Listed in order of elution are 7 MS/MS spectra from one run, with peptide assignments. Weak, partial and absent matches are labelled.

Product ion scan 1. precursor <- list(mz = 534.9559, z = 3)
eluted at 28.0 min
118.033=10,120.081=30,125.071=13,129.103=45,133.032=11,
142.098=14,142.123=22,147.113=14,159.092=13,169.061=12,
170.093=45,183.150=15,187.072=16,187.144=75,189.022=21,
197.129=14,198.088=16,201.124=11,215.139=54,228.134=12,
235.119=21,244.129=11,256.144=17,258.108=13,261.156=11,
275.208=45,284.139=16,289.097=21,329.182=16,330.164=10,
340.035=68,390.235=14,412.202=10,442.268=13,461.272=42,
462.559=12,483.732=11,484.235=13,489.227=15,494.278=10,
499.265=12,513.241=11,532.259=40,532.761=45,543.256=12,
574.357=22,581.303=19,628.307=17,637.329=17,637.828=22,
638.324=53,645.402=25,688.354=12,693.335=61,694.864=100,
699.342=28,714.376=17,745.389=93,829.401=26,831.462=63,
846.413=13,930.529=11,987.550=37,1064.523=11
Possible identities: no peptide assigned

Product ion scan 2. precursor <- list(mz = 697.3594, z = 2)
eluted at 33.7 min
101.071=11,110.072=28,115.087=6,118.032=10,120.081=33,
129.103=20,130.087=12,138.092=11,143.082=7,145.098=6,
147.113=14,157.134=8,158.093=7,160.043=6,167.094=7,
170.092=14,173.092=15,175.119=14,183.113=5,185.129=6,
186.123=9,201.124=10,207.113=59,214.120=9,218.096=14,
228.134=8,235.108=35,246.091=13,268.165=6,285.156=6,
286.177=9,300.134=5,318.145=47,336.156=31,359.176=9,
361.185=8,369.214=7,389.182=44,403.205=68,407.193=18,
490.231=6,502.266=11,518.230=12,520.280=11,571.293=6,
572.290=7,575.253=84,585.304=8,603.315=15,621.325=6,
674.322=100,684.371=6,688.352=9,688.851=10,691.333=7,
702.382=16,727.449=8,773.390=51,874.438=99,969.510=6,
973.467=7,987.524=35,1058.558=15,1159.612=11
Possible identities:
- SFTALTVVGDGNGR [99%]
Explained intensity: 76%
Stretches of unproven order: S1-F2, G11-G13
Ion assignments: imm(F) 120.081 | internal TA-CO 145.098 | internal AL-CO 157.134 | y1-NH3 158.093 | internal TA 173.092 | y1 175.119 | internal TV-H2O 183.113 | internal AL 185.129 | internal TV 201.124 | a2 207.113 | b2 235.108 | internal TAL-H2O 268.165 | internal TAL 286.177 | b3-H2O 318.145 | b3 336.156 | b4-H2O 389.182 | y4 403.205 | b4 407.193 | b5-H2O 502.266 | y5 518.230 | b5 520.280 | y6 575.253 | b6-H2O 603.315 | b6 621.325 | y7 674.322 | parent-H2O++ 688.352 | parent-NH3++ 688.851 | b7-H2O 702.382 | y8 773.390 | y9 874.438 | y10-H2O 969.510 | y10 987.524 | y11 1058.558 | y12 1159.612

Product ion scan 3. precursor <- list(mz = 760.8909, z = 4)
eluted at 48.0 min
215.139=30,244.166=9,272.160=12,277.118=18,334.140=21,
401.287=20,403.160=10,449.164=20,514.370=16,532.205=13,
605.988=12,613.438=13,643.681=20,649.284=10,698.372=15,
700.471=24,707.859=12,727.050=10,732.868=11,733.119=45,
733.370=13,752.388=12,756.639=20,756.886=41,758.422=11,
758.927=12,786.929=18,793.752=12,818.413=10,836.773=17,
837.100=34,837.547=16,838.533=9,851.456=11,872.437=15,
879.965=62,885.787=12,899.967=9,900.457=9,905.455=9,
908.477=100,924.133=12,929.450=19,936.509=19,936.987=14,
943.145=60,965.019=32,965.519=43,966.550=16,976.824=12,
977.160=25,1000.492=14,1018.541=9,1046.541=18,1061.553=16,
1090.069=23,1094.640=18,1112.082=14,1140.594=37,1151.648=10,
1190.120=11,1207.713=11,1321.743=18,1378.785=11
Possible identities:
- LTNGFEVTSYIGGEGH[Carbamidomethyl]NLQEHSVILIR [55%]
- LTNGFEVTSYIGGEGHNLQEH[Carbamidomethyl]SVILIR [10%]
- something unlisted [35%]
Ion assignments (best match): b2 215.139 | internal FE 277.118 | internal GFE 334.140 | y3 401.287 | y4 514.370 | y16+++ 605.988 | y5 613.438 | y17+++ 643.681 | y6 700.471 | y19+++ 727.050 | parent-NH3++++ 756.639 | parent-NH3++++ isotope 756.886 | y12++ 758.422 | y12++ isotope 758.927 | y13++ 786.929 | y21+++ 793.752 | y22+++ 836.773 | y22+++ isotope 837.100 | y14++ 851.456 | y15++ 879.965 | y23+++ 885.787 | y16-NH3++ 899.967 | y16++ 908.477 | y17++ 965.019 | y17++ isotope 965.519 | y18++ 1046.541 | y19++ 1090.069 | y9 1094.640 | y20++ 1140.594 | y21++ 1190.120 | y10 1207.713 | y11 1321.743

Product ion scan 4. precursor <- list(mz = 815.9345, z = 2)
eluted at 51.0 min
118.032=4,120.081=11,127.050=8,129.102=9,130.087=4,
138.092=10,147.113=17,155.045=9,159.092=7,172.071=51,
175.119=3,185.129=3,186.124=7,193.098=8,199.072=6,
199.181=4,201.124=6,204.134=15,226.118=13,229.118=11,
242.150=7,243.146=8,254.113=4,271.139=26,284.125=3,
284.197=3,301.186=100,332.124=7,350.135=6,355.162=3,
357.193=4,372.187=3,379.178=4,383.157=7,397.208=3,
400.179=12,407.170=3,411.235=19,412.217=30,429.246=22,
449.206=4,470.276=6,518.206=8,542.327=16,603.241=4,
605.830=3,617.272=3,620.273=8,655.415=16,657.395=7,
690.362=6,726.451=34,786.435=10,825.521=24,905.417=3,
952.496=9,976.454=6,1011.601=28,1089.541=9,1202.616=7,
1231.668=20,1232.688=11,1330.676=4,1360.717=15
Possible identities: none found

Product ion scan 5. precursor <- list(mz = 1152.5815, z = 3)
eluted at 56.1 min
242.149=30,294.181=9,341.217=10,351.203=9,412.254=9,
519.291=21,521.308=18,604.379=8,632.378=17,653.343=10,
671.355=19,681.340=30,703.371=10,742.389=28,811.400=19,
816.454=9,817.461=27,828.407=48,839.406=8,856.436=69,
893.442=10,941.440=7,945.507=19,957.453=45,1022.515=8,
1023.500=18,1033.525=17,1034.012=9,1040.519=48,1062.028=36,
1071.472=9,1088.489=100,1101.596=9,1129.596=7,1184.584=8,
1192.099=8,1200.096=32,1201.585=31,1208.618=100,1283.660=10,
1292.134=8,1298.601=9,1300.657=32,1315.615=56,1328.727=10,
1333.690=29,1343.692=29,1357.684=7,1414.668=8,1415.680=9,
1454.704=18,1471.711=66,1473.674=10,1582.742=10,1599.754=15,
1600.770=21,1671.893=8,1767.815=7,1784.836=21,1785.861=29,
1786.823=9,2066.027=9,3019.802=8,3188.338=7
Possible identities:
- LQVAAGMANPSPPVGPALGQQGVNIMEFC[Carbamidomethyl]K[Acetyl]AFN [90%]
Explained intensity: 36%
Stretches of unproven order: L1-Q2, A5-M7, P10-S11, P12-V14, G15-L18, G19-Q20, Q21-G22, V23-N33
Ion assignments: b2 242.149 | internal PPV 294.181 | b3 341.217 | internal PPVG 351.203 | b4 412.254 | internal PPVGPA 519.291 | b7-H2O 653.343 | b7 671.355 | b8 742.389 | b9-NH3 839.406 | b9 856.436 | b11-H2O 1022.515 | b11-NH3 1023.500 | b11 1040.519 | y22-NH3++ 1200.096 | y24-NH3++ 1292.134 | y24++ 1300.657 | b14 1333.690 | y25++ 1357.684 | y11 1414.668 | y11 isotope 1415.680 | y13 1599.754 | y13 isotope 1600.770 | b18 1671.893 | y15-NH3 1767.815 | y15 1784.836

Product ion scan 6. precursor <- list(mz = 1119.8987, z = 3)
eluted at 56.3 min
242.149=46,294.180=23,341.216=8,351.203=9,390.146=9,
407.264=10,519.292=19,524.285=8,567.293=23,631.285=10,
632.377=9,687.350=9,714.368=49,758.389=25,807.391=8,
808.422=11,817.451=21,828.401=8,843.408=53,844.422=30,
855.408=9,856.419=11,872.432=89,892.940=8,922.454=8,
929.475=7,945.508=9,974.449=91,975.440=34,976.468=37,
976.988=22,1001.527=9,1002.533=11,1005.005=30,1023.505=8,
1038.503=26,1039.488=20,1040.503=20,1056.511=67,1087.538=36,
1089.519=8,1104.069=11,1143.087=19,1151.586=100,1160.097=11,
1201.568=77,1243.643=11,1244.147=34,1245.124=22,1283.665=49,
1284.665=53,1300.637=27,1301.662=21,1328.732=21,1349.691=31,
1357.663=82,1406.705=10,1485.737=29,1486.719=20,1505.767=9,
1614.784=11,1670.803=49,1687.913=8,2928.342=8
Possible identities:
- LQVAAGM[Oxidation]ANPSPPVGPALGQQGVNIMEFC[Carbamidomethyl]K[Acetyl]AF [90%]
Explained intensity: 38%
Stretches of unproven order: L1-Q2, A4-M7, P10-S11, P12-V14, P16-L18, Q20-F32
Ion assignments: b2 242.149 | internal PPV 294.180 | b3 341.216 | internal PPVG 351.203 | internal GM[Oxidation]AN 390.146 | internal PPVGPA 519.292 | b7 687.350 | b8 758.389 | y13++ 807.391 | b9-NH3 855.408 | b9 872.432 | y17++ 976.468 | b11-H2O 1038.503 | b11-NH3 1039.488 | b11 1056.511 | y21++ 1151.586 | y24++ 1300.637 | b14 1349.691 | b15 1406.705 | b16-H2O 1485.737 | b16-NH3 1486.719 | b18 1687.913 | y28-H2O 2928.342

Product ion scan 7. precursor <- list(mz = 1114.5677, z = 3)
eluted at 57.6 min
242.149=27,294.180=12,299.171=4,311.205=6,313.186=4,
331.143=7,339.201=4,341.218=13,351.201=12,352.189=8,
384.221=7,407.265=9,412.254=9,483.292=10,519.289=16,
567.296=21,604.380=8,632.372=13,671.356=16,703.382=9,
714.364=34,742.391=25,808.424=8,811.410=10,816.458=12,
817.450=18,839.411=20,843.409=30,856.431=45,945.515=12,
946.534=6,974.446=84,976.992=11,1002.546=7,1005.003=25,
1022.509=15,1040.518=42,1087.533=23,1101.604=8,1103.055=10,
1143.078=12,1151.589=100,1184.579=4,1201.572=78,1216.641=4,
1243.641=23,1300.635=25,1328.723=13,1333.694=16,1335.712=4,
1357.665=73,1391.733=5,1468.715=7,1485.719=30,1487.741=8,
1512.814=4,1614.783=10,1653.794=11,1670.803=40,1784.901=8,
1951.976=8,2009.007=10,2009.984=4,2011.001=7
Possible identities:
- LQVAAGMANPSPPVGPALGQQGVNIMEFC[Carbamidomethyl]K[Acetyl]AF [90%]
Explained intensity: 40%
Stretches of unproven order: G6-M7, P10-S11, P13-V14, G15-P16, A17-F32
Ion assignments: b2 242.149 | internal PPV 294.180 | internal QVA 299.171 | internal AAGM 331.143 | internal GPAL 339.201 | b3 341.218 | internal PPVG 351.201 | internal GVNI 384.221 | b4 412.254 | b5 483.292 | internal PPVGPA 519.289 | b7 671.356 | b8 742.391 | b9-NH3 839.411 | b9 856.431 | b11-H2O 1022.509 | b11 1040.518 | y20++ 1103.055 | y21-NH3++ 1143.078 | y21++ 1151.589 | y24++ 1300.635 | b14 1333.694 | b16 1487.741 | y31++ 1614.783

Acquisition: Conditions of this sample: method: data-dependent acquisition. The enzyme used for digestion was trypsin. The spectra were recorded with HCD fragmentation.